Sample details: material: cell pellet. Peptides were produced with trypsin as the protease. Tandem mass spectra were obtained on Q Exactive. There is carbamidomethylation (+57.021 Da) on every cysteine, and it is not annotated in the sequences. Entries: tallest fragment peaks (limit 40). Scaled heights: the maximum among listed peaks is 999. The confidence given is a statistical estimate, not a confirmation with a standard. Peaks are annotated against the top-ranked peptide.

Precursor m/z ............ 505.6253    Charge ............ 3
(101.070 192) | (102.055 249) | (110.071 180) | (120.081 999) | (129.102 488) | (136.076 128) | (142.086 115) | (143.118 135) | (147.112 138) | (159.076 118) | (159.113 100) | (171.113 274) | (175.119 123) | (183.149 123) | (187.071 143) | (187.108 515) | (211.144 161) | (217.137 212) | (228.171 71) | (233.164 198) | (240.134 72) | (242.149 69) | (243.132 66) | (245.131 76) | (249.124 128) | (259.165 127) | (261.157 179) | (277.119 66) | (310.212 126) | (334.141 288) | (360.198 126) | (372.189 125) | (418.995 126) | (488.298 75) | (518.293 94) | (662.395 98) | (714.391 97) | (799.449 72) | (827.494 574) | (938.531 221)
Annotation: 147.112 is y1 +K; 261.157 is y2 +N; 518.293 is y4 +KE; 827.494 is y7 +PLV; 171.113 is b2 +LG; 129.102 is y1-H2O; 372.189 is y3-H2O; 938.531 is y8-NH3; 143.118 is a2; 310.212 is internal PLV; 334.141 is internal GEF; 101.070 is immonium Q; 102.055 is immonium E; 120.081 is immonium F
Peptide call: LGEFLQPLVKENK, 90%
Modified residues: none
Theoretical neutral mass: 1513.8504 Da
Intensity explained: 55%
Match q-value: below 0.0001
Residues the ladder does not order: L1-G2, E3-Q6, P7-V9, K10-E11